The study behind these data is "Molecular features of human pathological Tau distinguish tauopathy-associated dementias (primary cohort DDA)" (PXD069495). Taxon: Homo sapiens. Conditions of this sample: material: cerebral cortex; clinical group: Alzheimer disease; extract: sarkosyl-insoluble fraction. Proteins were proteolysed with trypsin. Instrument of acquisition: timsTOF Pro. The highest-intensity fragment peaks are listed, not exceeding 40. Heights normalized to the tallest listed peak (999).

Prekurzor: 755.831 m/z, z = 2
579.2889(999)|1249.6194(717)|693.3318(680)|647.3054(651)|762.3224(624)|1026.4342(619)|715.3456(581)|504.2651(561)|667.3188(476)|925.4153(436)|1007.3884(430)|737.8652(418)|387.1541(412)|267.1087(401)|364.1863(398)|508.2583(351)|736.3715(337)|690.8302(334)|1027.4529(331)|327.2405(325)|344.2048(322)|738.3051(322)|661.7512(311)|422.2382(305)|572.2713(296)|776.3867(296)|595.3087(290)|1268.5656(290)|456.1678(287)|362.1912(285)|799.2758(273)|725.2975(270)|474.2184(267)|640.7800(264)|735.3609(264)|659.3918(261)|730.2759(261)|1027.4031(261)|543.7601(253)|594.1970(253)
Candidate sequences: {"HELQANC[Trioxidation]YEEVK": "good, 90%"}
Modified residues: trioxidation on C7
Elemental formula: C62H95N17O25S
Monoisotopic mass: 1509.6406 Da
Bond coverage: 4 of 11
Protein match: Cofilin-1 (CFL1, P23528)
Location: 133-144
Protein's organism: Homo sapiens
Precursor neutral mass: 1509.647 Da
Residues whose order the peaks leave open: H1-E2, L3-A5, C7-Y8, E9-K12
What each peak is: b(2)+ 267.1087 | y(4)+ 504.2651 | b(5)+ 579.2889 | b(6)+ 693.3318 | b(8)+ 1007.3884